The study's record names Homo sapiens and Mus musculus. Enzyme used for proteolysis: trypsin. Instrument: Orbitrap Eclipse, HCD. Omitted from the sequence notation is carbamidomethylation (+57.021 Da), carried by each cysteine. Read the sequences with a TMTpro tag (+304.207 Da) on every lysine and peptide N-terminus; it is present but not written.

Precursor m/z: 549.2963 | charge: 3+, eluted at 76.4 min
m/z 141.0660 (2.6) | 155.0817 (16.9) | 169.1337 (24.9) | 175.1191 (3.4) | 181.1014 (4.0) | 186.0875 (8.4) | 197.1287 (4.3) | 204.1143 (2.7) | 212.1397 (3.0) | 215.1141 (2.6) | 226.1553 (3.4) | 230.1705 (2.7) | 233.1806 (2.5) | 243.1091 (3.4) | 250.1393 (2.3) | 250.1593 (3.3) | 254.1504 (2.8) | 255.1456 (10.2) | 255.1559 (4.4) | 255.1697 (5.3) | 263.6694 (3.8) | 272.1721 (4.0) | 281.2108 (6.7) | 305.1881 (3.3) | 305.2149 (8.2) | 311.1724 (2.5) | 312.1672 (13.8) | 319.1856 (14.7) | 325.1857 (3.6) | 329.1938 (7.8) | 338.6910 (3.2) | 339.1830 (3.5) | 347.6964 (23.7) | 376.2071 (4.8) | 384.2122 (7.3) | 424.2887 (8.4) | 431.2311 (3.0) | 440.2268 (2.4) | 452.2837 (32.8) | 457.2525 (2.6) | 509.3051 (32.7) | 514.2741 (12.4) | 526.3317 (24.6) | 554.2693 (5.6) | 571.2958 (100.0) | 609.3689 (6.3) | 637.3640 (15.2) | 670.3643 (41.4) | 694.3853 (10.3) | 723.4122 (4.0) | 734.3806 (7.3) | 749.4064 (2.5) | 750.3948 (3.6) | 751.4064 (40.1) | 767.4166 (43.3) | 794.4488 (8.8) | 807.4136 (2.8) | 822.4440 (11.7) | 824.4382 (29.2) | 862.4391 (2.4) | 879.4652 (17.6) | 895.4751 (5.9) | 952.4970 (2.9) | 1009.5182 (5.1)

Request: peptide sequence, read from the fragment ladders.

The precursor appears at m/z 549.2963 with charge 3+; its neutral mass is 1644.867 Da.

We read the y series from the C-terminus, starting from water plus a proton (19.018):
y1 175.1191: +156.1013 = R
y2 272.1721: +97.0530 = P
y3 329.1938: +57.0217 = G
y4 457.2525: +128.0587 = Q
y5 514.2741: +57.0216 = G
y6 571.2958: +57.0217 = G
y7 670.3643: +99.0685 = V
y8 767.4166: +97.0523 = P
y9 824.4382: +57.0216 = G
y10 895.4751: +71.0369 = A
y11 952.4970: +57.0219 = G
y12 1009.5182: +57.0212 = G
How far from the last y ion to MH+? 636.36 = an unassigned stretch

b-ion ladder, read starting at the N-terminus, from a single proton (1.007):
b1 452.2837: +451.2764 = F with the terminal +304.21
b2 509.3051: +57.0214 = G
b3 637.3640: +128.0589 = Q
b4 694.3853: +57.0213 = G
b5 751.4064: +57.0211 = G
b6 822.4440: +71.0376 = A
b7 879.4652: +57.0212 = G

Spectrum assigned to FGQGGAGPVGGQGPR (calc. 1644.866 Da).

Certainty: almost certain, 99%
Marked peaks:
175.1191 y1
272.1721 y2
329.1938 y3
457.2525 y4
514.2741 y5
571.2958 y6
670.3643 y7
767.4166 y8
384.2122 y8(2+)
824.4382 y9
895.4751 y10
952.4970 y11
1009.5182 y12
452.2837 b1
509.3051 b2
637.3640 b3
694.3853 b4
751.4064 b5
822.4440 b6
879.4652 b7
255.1456 y2-NH3
312.1672 y3-NH3
440.2268 y4-NH3
554.2693 y6-NH3
750.3948 y8-NH3
807.4136 y9-NH3
734.3806 b5-NH3
862.4391 b7-NH3
424.2887 a1
609.3689 a3
723.4122 a5
794.4488 a6
155.0817 int. GP
169.1337 int. PV-CO
186.0875 int. GQ
197.1287 int. PV
243.1091 int. GQG
254.1504 int. GPV
311.1724 int. GPVG
325.1857 int. AGPV
305.2149 whole tag